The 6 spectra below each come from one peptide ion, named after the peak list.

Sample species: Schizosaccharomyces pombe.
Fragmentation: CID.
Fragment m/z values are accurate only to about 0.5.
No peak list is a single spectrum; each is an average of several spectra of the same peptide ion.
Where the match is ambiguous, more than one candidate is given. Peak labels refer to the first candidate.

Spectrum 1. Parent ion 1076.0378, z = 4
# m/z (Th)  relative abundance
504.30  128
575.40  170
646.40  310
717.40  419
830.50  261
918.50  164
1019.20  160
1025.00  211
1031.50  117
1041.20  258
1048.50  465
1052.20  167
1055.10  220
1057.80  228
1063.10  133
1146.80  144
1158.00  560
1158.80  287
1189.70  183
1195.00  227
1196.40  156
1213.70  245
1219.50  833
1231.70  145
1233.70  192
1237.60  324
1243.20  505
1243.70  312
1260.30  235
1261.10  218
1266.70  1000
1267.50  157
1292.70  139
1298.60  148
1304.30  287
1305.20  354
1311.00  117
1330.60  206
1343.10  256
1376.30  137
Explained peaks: {"504.30": "y4", "575.40": "y5", "646.40": "y6", "717.40": "y7", "830.50": "y8", "918.50": "y18^2", "1055.10": "y21^2", "1233.70": "b24^2", "1025.00": "b30^3", "1158.00": "b34^3", "1219.50": "b36^3", "1243.20": "b37^3", "1266.70": "b38^3", "1048.50": "b12-H2O or b31^3"}
Assignment: GGAAGGGYSQFIPM[Oxidation]EEFNLHLTGDIHAITAATNLLAAAIDTR
Confidence: 90%
Alternative assignments: none found
Bond coverage: 8 of 41 | Protein: C-1-tetrahydrofolate synthase, cytoplasmic (SPBC839.16, Q8WZJ7)

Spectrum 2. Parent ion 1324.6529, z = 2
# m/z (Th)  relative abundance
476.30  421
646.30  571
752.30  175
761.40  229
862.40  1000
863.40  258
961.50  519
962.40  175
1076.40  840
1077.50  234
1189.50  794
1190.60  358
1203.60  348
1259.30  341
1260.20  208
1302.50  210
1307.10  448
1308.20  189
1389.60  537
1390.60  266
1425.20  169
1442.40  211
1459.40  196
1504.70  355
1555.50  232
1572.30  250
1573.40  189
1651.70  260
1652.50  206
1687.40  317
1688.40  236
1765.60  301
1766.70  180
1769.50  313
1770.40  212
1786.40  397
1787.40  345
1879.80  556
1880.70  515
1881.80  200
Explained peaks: {"476.30": "y4", "646.30": "y6", "761.40": "y7", "862.40": "y8", "961.50": "y9", "1076.40": "y10", "1189.50": "y11", "1302.50": "y12", "1389.60": "y13", "1504.70": "y14", "1651.70": "y15", "1765.60": "y16", "1879.80": "y17", "1203.60": "y22^2", "1259.30": "b11", "1459.40": "b13", "752.30": "b7-NH3", "1442.40": "b13-NH3", "1555.50": "b14-NH3", "863.40": "y8 13C", "962.40": "y9 13C", "1077.50": "y10 13C", "1190.60": "y11 13C", "1260.20": "b11 13C", "1390.60": "y13 13C", "1652.50": "y15 13C", "1766.70": "y16 13C", "1880.70": "y17 13C"}
Assignment: IENQQGVNNFDSILDVTDGIMVAR
Confidence: 99%
Alternative assignments: none found
Bond coverage: 14 of 23 | Protein: Pyruvate kinase (pyk1, Q10208)

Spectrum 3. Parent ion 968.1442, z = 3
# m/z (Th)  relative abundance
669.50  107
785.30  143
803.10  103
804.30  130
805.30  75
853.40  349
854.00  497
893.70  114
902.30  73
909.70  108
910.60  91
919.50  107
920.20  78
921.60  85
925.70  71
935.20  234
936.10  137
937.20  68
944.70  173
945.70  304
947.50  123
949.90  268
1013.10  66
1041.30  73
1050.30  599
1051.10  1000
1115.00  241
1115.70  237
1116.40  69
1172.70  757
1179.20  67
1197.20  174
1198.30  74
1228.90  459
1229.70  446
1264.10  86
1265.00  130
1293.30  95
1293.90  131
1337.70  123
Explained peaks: {"804.30": "y6", "853.40": "y14^2", "909.70": "y15^2", "945.70": "y16^2", "1115.00": "y19^2", "1172.70": "y20^2", "1228.90": "y21^2", "1293.90": "y22^2", "803.10": "b8", "1013.10": "b10", "785.30": "b8-H2O", "935.20": "y7 or b18^2", "1050.30": "y18^2 or b20^2", "805.30": "y6 13C"}
Assignment: AGTSELDEPIAIRPTSETVMYPYYAK
Confidence: 90%
Alternative assignments: none found
Bond coverage: 9 of 25 | Protein: Putative proline--tRNA ligase C19C7.06 (prs1, O60155)

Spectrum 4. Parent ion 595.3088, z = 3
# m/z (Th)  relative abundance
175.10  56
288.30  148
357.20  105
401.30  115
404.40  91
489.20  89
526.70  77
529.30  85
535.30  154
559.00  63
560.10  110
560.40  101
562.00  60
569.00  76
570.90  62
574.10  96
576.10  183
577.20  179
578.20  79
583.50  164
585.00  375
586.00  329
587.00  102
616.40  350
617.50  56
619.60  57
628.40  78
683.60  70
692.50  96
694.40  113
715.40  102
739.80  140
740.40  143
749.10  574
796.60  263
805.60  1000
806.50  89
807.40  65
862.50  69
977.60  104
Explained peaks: {"175.10": "y1", "288.30": "y2", "401.30": "y3", "529.30": "y4", "616.40": "y5", "715.40": "y6", "862.50": "y7", "977.60": "y8", "489.20": "y8^2", "694.40": "b7", "404.40": "b8^2", "535.30": "b10^2", "585.00": "b11^2", "628.40": "b12^2", "692.50": "b13^2", "749.10": "b14^2", "805.60": "b15^2", "683.60": "b13-H2O^2", "739.80": "b14-H2O^2", "796.60": "b15-H2O^2", "617.50": "y5 13C"}
Assignment: HLQSGGNIDM[Oxidation]VSQLLR
Confidence: 99%
Alternative assignments: none found
Bond coverage: 9 of 15 | Protein: Probable nucleoporin C890.06 (SPAC890.06, Q9URX8)

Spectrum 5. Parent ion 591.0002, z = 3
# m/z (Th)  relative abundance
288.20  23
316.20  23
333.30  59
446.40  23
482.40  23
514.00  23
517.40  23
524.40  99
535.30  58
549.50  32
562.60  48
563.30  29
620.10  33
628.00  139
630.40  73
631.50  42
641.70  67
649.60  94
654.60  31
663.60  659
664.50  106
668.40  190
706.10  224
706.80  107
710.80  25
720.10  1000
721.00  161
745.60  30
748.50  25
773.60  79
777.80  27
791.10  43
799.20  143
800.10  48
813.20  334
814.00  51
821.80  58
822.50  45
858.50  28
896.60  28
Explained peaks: {"333.30": "y2", "446.40": "y3", "517.40": "y4", "630.40": "y5", "745.60": "y6", "858.50": "y7", "524.40": "y13^3", "514.00": "b9^2", "628.00": "b11^2", "663.60": "b12^2", "720.10": "b13^2", "813.20": "b14^2"}
Assignment: AERERGITIDIALWK
Confidence: 99%
Alternative assignments: none found
Bond coverage: 8 of 14

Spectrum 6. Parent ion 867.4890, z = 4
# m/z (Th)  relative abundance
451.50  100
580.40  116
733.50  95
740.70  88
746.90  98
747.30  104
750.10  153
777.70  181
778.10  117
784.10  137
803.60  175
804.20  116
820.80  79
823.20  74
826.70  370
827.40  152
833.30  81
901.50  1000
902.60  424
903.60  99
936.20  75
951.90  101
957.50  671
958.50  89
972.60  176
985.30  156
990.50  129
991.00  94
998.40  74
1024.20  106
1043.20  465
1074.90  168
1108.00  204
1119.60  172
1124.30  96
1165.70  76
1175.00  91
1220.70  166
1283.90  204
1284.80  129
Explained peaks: {"733.50": "y7", "901.50": "y9", "451.50": "y9^2", "972.60": "y10", "1119.60": "y11", "1220.70": "y12", "820.80": "y24^3", "957.50": "y28^3", "1024.20": "y30^3", "1043.20": "y31^3", "746.90": "b16^2", "803.60": "b17^2", "1124.30": "b23^2", "750.10": "b23^3", "1175.00": "b24^2", "1283.90": "b26^2", "580.40": "b7-H2O", "1165.70": "b24-H2O^2", "990.50": "y29^3 or b11-NH3", "902.60": "y9 13C"}
Assignment: IGGIGTVPVGRVETGVIKPGM[Oxidation]IVTFAPAGVTTEVK
Confidence: 90%
Alternative assignments: none found
Bond coverage: 11 of 34